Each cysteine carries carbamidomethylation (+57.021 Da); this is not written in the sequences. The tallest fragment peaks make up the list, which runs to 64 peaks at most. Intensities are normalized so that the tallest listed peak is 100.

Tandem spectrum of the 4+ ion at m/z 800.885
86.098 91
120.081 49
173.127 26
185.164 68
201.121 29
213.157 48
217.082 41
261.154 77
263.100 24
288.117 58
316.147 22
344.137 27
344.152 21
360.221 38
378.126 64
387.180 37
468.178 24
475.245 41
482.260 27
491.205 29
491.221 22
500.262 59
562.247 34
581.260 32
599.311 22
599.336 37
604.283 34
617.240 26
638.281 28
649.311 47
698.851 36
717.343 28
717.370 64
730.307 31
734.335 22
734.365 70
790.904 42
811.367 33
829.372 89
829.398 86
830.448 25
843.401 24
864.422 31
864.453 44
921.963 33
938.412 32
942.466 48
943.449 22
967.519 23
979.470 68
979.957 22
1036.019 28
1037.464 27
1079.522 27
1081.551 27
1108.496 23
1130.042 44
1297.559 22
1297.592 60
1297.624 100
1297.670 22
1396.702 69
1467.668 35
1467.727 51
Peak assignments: 261.154 = y2 | 360.221 = y3 | 475.245 = y4 | 604.283 = y5 | 717.370 = y6 | 830.448 = y7 | 967.519 = y8 | 1081.551 = y9 | 1297.624 = y11 | 649.311 = y11^2+ | 1396.702 = y12 | 698.851 = y12^2+ | 1467.727 = y13 | 734.365 = y13^2+ | 790.904 = y14^2+ | 864.453 = y15^2+ | 921.963 = y16^2+ | 979.470 = y17^2+ | 1036.019 = y18^2+ | 1079.522 = y19^2+ | 1130.042 = y20^2+ | 213.157 = b2 | 500.262 = b5 | 599.336 = b6 | 829.398 = b8 | 942.466 = b9 | 482.260 = b5-H2O | 811.367 = b8-H2O | 185.164 = a2 | 173.127 = SI-CO internal | 201.121 = SI internal | 217.082 = TD internal | 263.100 = DF internal | 288.117 = TDA internal | 316.147 = SID internal | 378.126 = DDF internal | 387.180 = TDAV internal | 468.178 = SENH internal | 491.205 = IDDF internal | 86.098 = immonium L/I | 120.081 = immonium F
Best hit: VLTDAVDDITSIDDFLAVSENHILEDVNK (99%)
Modifications: none
Calculated monoisotopic mass: 3199.5772 Da
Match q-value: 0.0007
Protein's organism: Homo sapiens
Stretches of unproven order: V1-L2, T3-A5, S19-E20, N28-K29

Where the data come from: Sample source (organism): Homo sapiens. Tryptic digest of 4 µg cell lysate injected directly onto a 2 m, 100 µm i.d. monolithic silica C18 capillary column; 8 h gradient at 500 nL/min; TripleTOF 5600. Conditions of this sample: strain: 201B7 induced pluripotent stem cell line (passage 32); material: cell lysate tryptic digest. Proteolysis was carried out with trypsin. Acquired on TripleTOF 5600.